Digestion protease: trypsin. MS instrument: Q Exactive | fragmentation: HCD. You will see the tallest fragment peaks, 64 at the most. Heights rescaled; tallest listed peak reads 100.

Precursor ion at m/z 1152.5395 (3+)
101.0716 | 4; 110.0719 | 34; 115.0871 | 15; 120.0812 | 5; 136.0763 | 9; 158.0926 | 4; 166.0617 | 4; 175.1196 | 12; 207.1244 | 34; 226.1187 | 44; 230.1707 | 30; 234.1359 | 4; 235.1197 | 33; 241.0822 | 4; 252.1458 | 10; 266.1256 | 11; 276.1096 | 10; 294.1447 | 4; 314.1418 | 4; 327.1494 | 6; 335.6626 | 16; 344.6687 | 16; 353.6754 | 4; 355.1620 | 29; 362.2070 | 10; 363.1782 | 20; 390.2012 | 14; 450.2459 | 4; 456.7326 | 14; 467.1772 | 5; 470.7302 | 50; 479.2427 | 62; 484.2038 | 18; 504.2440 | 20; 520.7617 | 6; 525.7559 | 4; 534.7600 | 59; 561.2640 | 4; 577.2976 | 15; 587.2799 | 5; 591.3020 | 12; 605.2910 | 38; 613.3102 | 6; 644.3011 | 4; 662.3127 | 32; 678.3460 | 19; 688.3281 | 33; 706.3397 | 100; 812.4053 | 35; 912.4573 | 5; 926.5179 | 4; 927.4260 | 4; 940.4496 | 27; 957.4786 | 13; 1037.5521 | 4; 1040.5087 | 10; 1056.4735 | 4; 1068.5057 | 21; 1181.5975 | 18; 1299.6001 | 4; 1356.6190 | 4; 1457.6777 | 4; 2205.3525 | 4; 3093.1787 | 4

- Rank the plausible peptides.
  (tmt)-C(cam)NTTPHQIPQEEYTATGLEEN(deam)AQYQFR
Match probability: 98%

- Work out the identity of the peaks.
  101.0716 -> imm(Q) | 110.0719 -> imm(H) | 120.0812 -> imm(F) | 136.0763 -> imm(Y) | 158.0926 -> y(1)-NH3+ | 175.1196 -> y(1)+ | 207.1244 -> internal PH-CO | 226.1187 -> internal PQ | 230.1707 -> intact tag | 235.1197 -> internal PH | 266.1256 -> internal HQ | 355.1620 -> internal PQE | 362.2070 -> a(1)+ | 363.1782 -> internal PHQ | 390.2012 -> b(1)+ | 450.2459 -> y(3)+ | 470.7302 -> b(6)++ | 484.2038 -> internal PQEE | 504.2440 -> b(2)+ | 525.7559 -> b(7)-H2O++ | 534.7600 -> b(7)++ | 577.2976 -> a(3)+ | 587.2799 -> b(3)-H2O+ | 591.3020 -> b(8)++ | 605.2910 -> b(3)+ | 613.3102 -> y(4)+ | 678.3460 -> a(4)+ | 688.3281 -> b(4)-H2O+ | 706.3397 -> b(4)+ | 812.4053 -> y(6)+ | 912.4573 -> a(6)+ | 927.4260 -> y(7)+ | 940.4496 -> b(6)+ | 1040.5087 -> a(7)+ | 1056.4735 -> y(8)+ | 1068.5057 -> b(7)+ | 1181.5975 -> b(8)+

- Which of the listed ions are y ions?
  y1, y3, y4, y6, y7 and y8.

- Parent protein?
  Titin (Ttn, A2ASS6), residues 21028 to 21054.

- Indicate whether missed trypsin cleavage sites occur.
  Missed cleavages: none.